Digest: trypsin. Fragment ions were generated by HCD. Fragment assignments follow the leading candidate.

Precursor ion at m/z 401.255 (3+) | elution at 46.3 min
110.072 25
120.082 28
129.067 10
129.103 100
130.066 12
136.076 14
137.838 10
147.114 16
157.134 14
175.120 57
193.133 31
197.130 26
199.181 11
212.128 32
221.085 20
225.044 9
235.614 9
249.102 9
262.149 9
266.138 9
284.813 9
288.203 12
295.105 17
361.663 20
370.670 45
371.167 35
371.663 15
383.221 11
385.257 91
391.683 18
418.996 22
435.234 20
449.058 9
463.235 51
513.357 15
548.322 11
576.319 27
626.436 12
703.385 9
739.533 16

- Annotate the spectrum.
  y1 = 175.120; y2 = 288.203; y3 = 385.257; y3 2+ = 193.133; y4 = 513.357; y5 = 626.436; y6 = 739.533; b4 = 463.235; b5 = 576.319; a2 = 197.130; a5 = 548.322; H immonium = 110.072

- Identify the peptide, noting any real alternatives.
  1. (pyro)-QITHLLKPLR 99%

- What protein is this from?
  GTP:AMP phosphotransferase, mitochondrial (ADK2, P26364), residues 7 to 16.

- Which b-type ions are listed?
  b4 and b5.